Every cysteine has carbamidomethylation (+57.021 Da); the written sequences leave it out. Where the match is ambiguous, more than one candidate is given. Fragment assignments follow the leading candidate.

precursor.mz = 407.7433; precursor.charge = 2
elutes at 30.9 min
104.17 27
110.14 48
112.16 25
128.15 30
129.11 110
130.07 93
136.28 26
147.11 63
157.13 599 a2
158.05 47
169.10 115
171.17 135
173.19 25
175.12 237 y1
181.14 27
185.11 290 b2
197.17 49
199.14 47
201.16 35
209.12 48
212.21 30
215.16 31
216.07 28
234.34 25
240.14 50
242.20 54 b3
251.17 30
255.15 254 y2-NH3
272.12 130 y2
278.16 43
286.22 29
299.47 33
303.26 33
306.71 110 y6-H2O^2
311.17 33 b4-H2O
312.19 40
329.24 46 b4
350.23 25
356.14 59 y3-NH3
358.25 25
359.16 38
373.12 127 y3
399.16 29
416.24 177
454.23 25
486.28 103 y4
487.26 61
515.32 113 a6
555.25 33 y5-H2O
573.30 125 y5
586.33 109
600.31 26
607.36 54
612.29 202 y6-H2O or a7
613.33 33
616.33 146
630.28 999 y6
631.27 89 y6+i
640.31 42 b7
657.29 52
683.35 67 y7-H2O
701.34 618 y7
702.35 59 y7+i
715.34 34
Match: LAGSLTPR [0.99]
Formula: C35H63N11O11; Explained intensity: 67%; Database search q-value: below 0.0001

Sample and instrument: Biological source: Salmonella phage SPN3US. Recorded for this sample: material: cells; medium: M9CA medium with glucose. The sample was digested using trypsin. Source instrument: Orbitrap Fusion Lumos. Low-resolution MS/MS; allow 0.5 m/z on fragment masses.